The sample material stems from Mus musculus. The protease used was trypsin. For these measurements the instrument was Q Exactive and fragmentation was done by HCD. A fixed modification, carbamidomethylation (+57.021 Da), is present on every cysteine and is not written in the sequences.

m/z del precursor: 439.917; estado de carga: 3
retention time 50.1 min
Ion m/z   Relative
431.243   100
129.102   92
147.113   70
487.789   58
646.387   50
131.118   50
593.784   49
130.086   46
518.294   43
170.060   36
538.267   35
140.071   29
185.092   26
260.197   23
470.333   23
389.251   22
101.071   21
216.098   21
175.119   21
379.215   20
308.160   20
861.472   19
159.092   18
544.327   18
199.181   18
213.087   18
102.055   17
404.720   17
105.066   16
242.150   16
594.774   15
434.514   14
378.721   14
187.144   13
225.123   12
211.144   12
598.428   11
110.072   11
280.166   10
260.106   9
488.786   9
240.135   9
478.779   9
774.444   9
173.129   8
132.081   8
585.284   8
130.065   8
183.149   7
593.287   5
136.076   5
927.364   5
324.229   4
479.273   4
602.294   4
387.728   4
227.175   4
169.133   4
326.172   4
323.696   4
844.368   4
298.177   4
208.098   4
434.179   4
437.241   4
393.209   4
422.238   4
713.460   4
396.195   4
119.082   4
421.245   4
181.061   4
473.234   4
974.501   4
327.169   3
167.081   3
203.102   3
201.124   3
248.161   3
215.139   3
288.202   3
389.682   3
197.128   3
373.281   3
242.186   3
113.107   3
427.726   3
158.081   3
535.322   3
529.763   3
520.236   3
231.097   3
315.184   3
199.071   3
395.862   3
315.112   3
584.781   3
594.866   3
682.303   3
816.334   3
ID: ETILSQKETIR
Certainty: high
Mods: none
Elemental formula: C56H100N16O20
Calculated mass: 1316.7300 Da
Intensity explained: 35%
Bonds covered: 9 of 10
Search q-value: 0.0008
From protein: Neuronal pentraxin-1 (Nptx1, Q62443)
Protein positions: 70-80
Species: Mus musculus
Neutral mass: 1316.729 Da
Stretches of unproven order: E1-T2
Peak assignments: 101.071 (immonium Q), 102.055 (a1), 175.119 (y1), 203.102 (a2), 213.087 (b2-H2O), 231.097 (b2), 288.202 (y2), 315.184 (y5-NH3++), 323.696 (y5++), 326.172 (b3-H2O), 378.721 (y6-H2O++), 379.215 (y6-NH3++), 387.728 (y6++), 389.251 (y3), 422.238 (y7-H2O++), 431.243 (y7++), 473.234 (int(SQKE)), 478.779 (y8-H2O++), 479.273 (y8-NH3++), 487.789 (y8++), 518.294 (y4), 535.322 (y9-H2O++), 544.327 (y9++), 646.387 (y5), 774.444 (y6), 861.472 (y7)